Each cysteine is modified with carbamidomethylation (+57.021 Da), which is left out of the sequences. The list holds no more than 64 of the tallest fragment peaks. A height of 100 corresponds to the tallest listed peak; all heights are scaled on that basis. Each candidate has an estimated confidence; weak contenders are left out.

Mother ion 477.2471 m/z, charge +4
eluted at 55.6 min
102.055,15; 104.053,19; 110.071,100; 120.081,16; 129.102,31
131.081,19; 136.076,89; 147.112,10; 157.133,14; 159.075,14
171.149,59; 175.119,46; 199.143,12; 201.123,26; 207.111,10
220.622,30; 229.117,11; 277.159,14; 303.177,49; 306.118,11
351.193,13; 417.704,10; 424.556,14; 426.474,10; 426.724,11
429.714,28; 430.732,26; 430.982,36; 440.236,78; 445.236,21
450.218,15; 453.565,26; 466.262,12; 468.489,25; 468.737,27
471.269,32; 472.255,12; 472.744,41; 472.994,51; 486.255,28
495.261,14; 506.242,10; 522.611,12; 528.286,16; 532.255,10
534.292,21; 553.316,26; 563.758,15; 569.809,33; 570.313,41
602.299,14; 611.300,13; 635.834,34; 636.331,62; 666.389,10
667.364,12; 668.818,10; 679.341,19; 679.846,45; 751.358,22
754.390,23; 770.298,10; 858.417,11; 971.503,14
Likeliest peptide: EGHGRPIELYSNLHQR (very strong)
Modified residues: none
Formula: C82H128N28O25
Precursor error: -0.7 ppm
Share of listed intensity explained: 49%
Cleavages seen: 9 of 15
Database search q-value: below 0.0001
Neutral mass: 1904.959 Da
Stretches of unproven order: E1-G2, G4-L9
Annotation: 102.055 a1 | 110.071 immonium H | 136.076 immonium Y | 159.075 a2 | 175.119 y1 | 220.622 y3++ | 303.177 y2 | 306.118 b3-H2O | 429.714 b8-H2O++ | 430.732 y14++++ | 430.982 y14++++ 13C | 440.236 y3 | 472.744 parent-H2O++++ | 472.994 parent-NH3++++ | 486.255 b9-H2O++ | 495.261 b9++ | 528.286 y13+++ | 553.316 y4 | 611.300 b11-H2O++ | 667.364 y5 | 668.818 b12-NH3++ | 754.390 y6 | 858.417 b8-H2O | 971.503 b9-H2O

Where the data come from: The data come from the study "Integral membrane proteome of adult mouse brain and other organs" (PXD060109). Sample from Mus musculus. Cleavage enzyme: trypsin.